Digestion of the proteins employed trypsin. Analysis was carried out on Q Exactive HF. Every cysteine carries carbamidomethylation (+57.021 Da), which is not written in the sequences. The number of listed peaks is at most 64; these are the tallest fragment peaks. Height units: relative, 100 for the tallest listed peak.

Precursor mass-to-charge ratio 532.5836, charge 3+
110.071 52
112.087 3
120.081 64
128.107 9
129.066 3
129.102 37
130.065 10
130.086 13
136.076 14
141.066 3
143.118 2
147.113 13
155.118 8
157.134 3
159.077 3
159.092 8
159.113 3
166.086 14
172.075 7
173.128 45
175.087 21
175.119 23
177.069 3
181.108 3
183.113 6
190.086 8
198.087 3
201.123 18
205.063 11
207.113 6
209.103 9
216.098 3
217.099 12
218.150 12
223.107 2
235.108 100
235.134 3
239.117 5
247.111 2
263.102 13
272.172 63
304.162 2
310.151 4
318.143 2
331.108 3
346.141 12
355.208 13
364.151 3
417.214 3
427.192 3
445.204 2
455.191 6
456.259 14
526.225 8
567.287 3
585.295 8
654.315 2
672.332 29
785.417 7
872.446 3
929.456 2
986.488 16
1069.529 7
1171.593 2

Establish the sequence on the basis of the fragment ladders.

Precursor neutral mass is 1594.729 Da (m/z 532.5836, charge state 3+).

y ions in order from the C-terminus, measured from water plus a proton (19.018):
y1 147.113: +128.095 = K
y2 218.150: +71.037 = A
y3 355.208: +137.058 = H
y4 456.259: +101.051 = T
y5 585.295: +129.036 = E
y6 672.332: +87.037 = S
y7 785.417: +113.085 = L/I
y8 872.446: +87.029 = S
y? 986.488: +114.042 = a mass that would fit N, or G + G
Spacing between the final y ion and MH+: 609.25 = a stretch that the mass alone does not identify

b ions: N-terminus first, starting mass one proton (1.007):
b2 263.102: +262.095 = a mass that would fit D + F, or M + M
b3 364.151: +101.049 = T

Given the precursor mass, the b ion at 364.151 and the y ion at 986.488 break bonds that are 246.10 apart: a mass that would fit M(+15.99) + V

Together the steps give {262.095}T{246.10}{114.042}SLSETHAK, with each open stretch written as its mass. Any L could be I.

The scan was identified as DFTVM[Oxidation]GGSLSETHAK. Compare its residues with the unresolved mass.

DF weighs 262.095, for the gap of 262.095.
VM[Oxidation] weighs 246.104, for the gap of 246.10.
GG weighs 114.043, for the gap of 114.042.
Calculated mass 1594.730 Da; observed 1594.729 Da.

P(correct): 99%
Explained peaks: [(147.113, "y1+ +K"), (218.150, "y2+ +A"), (355.208, "y3+ +H"), (456.259, "y4+ +T"), (585.295, "y5+ +E"), (672.332, "y6+ +S"), (785.417, "y7+ +L"), (872.446, "y8+ +S"), (986.488, "y10+ +GG"), (263.102, "b2+ +DF"), (364.151, "b3+ +T"), (129.102, "y1-H2O+"), (130.086, "y1-NH3+"), (201.123, "y2-NH3+"), (567.287, "y5-H2O+"), (654.315, "y6-H2O+"), (1069.529, "y11-CH4SO+"), (346.141, "b3-H2O+"), (445.204, "b4-H2O+"), (235.108, "a2+"), (177.069, "int(M[Oxidation]G-CO)"), (181.108, "int(HA-CO)"), (205.063, "int(M[Oxidation]G)"), (209.103, "int(HA)"), (247.111, "int(VM[Oxidation])"), (310.151, "int(THA)"), (455.191, "int(SETH)"), (110.071, "imm H"), (120.081, "imm F")]